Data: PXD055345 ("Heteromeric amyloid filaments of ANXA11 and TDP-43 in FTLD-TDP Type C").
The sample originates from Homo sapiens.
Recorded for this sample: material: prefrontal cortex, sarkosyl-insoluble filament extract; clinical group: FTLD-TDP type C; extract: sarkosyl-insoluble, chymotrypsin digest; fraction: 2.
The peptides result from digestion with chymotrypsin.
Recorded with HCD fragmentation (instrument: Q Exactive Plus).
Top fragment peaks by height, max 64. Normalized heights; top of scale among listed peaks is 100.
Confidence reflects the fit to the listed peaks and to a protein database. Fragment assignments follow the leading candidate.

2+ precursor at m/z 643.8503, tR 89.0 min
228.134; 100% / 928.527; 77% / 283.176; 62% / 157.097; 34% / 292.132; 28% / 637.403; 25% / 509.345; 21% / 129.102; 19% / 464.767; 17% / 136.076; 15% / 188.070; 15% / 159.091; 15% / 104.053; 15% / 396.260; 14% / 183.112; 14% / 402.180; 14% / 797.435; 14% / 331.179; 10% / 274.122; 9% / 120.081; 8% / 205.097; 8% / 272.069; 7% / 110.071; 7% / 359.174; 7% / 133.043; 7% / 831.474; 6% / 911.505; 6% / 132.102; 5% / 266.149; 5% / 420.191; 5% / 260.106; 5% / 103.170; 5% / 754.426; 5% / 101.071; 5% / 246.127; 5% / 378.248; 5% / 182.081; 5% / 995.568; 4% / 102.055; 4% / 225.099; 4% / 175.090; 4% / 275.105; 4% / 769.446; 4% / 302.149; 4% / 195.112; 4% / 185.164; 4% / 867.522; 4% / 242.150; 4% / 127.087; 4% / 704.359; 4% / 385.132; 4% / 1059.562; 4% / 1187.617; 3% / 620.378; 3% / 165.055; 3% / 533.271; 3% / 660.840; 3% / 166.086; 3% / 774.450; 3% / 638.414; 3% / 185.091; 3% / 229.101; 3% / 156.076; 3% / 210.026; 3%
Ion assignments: imm. Q (101.071), imm. M (104.053), a2+ (129.102), y1+ (132.102), imm. C(cam) (133.043), b2+ (157.097), b3+ (228.134), internal MP (229.101), internal IQ (242.150), internal GAM (260.106), y2-H2O+ (274.122), internal PGK (283.176), y2+ (292.132), a4+ (331.179), b4+ (359.174), internal PGKI (396.260), y3-H2O+ (402.180), y3+ (420.191), y8++ (464.767), internal PGKII (509.345), y4+ (533.271), internal PGKIIQ (637.403), b8+ (754.426), y6+ (774.450), y7+ (831.474), y8-NH3+ (911.505), y8+ (928.527), b10+ (995.568), y9+ (1059.562), y11+ (1187.617)
Top candidate: VGAMPGKIIQC(cam)L
Match probability: 99%
Molecular formula: C56H99N15O15S2
Calculated mass: 1285.6886 Da
Precursor error: -2.0 ppm
Share of listed intensity explained: 72%
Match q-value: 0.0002
From protein: Lon protease homolog, mitochondrial (LONP1, P36776)
Organism: Homo sapiens
Order not fixed by the main ion series: K7-I8